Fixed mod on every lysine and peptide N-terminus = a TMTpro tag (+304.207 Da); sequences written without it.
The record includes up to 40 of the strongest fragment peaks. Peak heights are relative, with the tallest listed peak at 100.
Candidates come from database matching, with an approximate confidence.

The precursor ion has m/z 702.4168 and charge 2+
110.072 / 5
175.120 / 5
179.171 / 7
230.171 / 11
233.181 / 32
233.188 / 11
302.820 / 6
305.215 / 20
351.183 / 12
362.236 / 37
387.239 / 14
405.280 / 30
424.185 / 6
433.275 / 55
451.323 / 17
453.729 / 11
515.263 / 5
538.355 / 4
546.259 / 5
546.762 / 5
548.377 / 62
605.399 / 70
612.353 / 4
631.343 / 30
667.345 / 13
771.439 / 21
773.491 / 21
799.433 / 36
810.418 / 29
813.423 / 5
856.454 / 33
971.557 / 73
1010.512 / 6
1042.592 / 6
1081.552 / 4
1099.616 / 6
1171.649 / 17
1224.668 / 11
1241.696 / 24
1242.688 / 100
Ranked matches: {"GDPGAPGPK": "likely", "GDPGPAGPK": "long shot"}
Precursor neutral mass: 1402.819 Da
Peaks accounted for (best match): 451.323 (y1); 548.377 (y2); 605.399 (y3); 773.491 (y5); 1042.592 (y8); 362.236 (b1); 631.343 (b4); 799.433 (b6); 856.454 (b7); 771.439 (a6); 305.215 (tag ion)

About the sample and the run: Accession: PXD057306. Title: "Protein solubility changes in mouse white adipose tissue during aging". Organism: Mus musculus. The sample: run type: fraction series; material: white adipose tissue; fraction: basic pH reverse phase fraction 26. The digestion used trypsin. Spectra from Q Exactive HF, fragmentation method HCD.